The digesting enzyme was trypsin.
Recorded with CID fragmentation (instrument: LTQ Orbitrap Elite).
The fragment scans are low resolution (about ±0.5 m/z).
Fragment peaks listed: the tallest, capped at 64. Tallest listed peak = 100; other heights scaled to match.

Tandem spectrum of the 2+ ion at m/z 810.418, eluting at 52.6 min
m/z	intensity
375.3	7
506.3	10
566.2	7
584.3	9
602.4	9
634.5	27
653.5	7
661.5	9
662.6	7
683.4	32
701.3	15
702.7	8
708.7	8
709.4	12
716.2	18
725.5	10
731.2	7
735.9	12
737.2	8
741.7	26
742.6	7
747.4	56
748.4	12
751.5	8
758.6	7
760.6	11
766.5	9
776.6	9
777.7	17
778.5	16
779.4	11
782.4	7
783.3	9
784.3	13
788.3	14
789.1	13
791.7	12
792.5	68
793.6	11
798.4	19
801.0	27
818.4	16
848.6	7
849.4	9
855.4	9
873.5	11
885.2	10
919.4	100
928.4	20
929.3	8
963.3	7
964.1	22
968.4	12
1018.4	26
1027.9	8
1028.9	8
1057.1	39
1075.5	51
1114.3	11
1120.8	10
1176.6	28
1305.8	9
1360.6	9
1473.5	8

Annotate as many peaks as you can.
m/z 375.3: y3
m/z 506.3: y4
m/z 653.5: y12^2+
m/z 683.4: b8-H2O
m/z 701.3: b8
m/z 725.5: y14^2+
m/z 747.4: y6
m/z 748.4: y6 iso1
m/z 784.3: b9-H2O
m/z 818.4: y7
m/z 855.4: b10-H2O
m/z 873.5: b10
m/z 919.4: y8
m/z 968.4: b11-H2O
m/z 1305.8: y12
m/z 1360.6: b14

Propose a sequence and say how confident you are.
VAGSDTGITALQMDIK
Confidence: 99%
Close rivals: none in contention

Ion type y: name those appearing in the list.
y3, y4, y6, y7, y8, y12 and y14.

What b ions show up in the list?
b8, b10 and b14.

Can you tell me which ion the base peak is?
The identity of the m/z 919.4 peak is y8: the last 8 residues (TALQMDIK), charge 1+.